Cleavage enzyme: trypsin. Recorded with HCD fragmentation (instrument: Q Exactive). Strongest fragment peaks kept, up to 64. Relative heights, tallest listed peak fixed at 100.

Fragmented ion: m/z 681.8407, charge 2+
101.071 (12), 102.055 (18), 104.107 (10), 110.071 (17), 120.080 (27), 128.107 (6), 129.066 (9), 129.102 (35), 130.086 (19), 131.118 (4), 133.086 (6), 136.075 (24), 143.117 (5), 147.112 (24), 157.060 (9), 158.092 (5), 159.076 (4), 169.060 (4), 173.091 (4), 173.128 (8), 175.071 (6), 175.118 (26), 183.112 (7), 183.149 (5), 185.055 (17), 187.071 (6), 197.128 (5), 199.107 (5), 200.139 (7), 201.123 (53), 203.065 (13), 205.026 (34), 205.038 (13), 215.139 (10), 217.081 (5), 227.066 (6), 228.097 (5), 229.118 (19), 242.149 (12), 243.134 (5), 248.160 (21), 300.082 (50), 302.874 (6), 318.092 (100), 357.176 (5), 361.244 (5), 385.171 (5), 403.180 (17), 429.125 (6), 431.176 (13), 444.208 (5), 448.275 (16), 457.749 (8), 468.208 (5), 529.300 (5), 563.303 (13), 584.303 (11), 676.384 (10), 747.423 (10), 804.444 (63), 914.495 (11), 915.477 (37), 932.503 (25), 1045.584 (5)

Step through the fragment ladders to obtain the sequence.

Precursor at m/z 681.8407 and 2+, hence neutral mass 1361.667 Da.

In the y series, reading runs from the C-terminus and begins at water plus a proton (19.018):
y1 147.112: +128.094 = K
y2 248.160: +101.048 = T
y3 361.244: +113.084 = L/I
y4 448.275: +87.031 = S
y5 563.303: +115.028 = D
y6 676.384: +113.081 = L/I
y7 747.423: +71.039 = A
y8 804.444: +57.021 = G
y9 932.503: +128.059 = Q
y10 1045.584: +113.081 = L/I
The whole peptide (MH+) lies 317.09 above the last y ion, matching a gap, not read here

b-ion ladder, read starting at the N-terminus, from a single proton (1.007):
b2 203.065: +202.058 = a gap (could be A + M, or D + S, in either order)
b3 318.092: +115.027 = D
b4 431.176: +113.084 = L/I

These singly charged ions give only part of the sequence: [202.058 Da]DLQGALDSLTK. Mass does not tell L from I, so L stands for either.

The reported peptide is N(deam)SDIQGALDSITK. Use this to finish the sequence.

202.058 = N(deam)S (calculated 202.059)
Peptide mass: 1361.667 Da (calculated).

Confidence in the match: very strong
Peak assignments:
y1 +K 147.112
y2 +T 248.160
y3 +I 361.244
y4 +S 448.275
y5 +D 563.303
y6 +L 676.384
y7 +A 747.423
y8 +G 804.444
y9 +Q 932.503
y10 +I 1045.584
b2 +N(deam)S 203.065
b3 +D 318.092
b4 +I 431.176
y1-H2O 129.102
y1-NH3 130.086
y9-H2O 914.495
y9-NH3 915.477
y9-H2O^2+ 457.749
b2-H2O 185.055
b3-H2O 300.082
a2 175.071
a4 403.180
GA internal 129.066
SI-CO internal 173.128
SI-H2O internal 183.112
IT-H2O internal 197.128
SI internal 201.123
IT internal 215.139
DI internal 229.118
IQ internal 242.149
DIQ internal 357.176
SDIQ internal 444.208
imm. Q 101.071